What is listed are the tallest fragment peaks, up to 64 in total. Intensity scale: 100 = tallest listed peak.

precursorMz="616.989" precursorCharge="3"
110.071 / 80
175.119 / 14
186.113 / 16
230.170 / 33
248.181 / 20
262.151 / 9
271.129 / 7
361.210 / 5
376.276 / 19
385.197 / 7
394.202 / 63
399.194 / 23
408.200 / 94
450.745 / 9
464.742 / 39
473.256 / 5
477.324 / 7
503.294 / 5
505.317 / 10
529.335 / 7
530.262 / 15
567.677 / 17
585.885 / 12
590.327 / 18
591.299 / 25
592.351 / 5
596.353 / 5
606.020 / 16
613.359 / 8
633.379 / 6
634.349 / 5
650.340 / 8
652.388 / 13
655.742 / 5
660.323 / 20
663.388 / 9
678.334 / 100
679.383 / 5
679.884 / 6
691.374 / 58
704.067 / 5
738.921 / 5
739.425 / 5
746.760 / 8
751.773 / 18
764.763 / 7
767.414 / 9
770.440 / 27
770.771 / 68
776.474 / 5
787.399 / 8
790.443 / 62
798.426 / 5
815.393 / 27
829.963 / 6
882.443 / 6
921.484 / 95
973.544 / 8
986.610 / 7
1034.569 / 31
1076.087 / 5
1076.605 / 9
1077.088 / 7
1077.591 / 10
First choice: (+229.16)-MTESHLMVTSQSLR
P(correct): 0.99
Mods: a TMT 6/10/11-plex tag on the N-terminus | Explained intensity: 60% | Bond coverage: 10 of 13 | Protein: DCC-interacting protein 13-beta (APPL2, Q8NEU8) | Protein positions: 532-545 | Protein's organism: Homo sapiens | Observed mass: 1847.945 Da | Order not shown by the fragments: T2-E3, Q11-L13
Identified fragments: 110.071: immonium H, 175.119: y1, 230.170: whole tag, 361.210: b1, 399.194: b5-H2O++, 408.200: b5++, 464.742: b6++, 503.294: y4, 530.262: b7++, 590.327: y5, 591.299: b3, 650.340: a4, 660.323: b4-H2O, 678.334: b4, 691.374: y6, 787.399: a5, 790.443: y7, 815.393: b5, 921.484: y8, 1034.569: y9

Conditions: The sample originates from Homo sapiens. Sample conditions: material: sperm from semen; clinical group: normal. Digestion enzyme: trypsin. Spectra were acquired by HCD fragmentation; the instrument was Orbitrap Fusion.